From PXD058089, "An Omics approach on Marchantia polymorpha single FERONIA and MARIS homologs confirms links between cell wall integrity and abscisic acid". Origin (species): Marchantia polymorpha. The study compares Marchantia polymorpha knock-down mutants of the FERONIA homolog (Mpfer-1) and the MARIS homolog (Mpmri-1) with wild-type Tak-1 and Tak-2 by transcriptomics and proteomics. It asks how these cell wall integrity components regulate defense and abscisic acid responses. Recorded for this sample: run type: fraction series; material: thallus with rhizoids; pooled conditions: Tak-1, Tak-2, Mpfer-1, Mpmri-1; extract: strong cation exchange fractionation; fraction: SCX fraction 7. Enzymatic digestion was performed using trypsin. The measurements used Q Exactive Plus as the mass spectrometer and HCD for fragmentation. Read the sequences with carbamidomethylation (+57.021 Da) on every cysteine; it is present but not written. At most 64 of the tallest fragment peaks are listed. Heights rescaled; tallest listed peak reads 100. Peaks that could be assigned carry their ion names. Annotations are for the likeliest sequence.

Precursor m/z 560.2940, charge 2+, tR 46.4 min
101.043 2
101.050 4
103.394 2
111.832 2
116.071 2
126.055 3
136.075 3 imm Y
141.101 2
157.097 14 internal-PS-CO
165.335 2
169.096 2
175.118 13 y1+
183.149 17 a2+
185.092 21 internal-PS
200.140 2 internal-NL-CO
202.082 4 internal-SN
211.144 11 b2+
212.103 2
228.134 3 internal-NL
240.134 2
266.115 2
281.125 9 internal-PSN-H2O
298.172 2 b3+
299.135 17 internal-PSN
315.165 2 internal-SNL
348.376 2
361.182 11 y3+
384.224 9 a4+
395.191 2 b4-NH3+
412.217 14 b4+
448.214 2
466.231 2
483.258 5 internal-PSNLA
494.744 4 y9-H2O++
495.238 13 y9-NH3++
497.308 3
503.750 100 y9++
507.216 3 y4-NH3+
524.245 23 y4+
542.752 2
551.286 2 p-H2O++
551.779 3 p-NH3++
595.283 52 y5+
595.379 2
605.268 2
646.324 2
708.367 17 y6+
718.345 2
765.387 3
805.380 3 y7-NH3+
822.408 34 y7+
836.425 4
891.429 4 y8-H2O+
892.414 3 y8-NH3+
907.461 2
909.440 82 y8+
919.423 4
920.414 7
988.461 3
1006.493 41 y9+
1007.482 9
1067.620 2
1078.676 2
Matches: {"IPSNLAYGER": "99%"}
Monoisotopic mass: 1118.5720 Da
Precursor error: +1.3 ppm
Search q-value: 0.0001
Source protein: peptidylprolyl isomerase (AXG93_4542s1470, A0A176W365)
Measured neutral mass: 1118.573 Da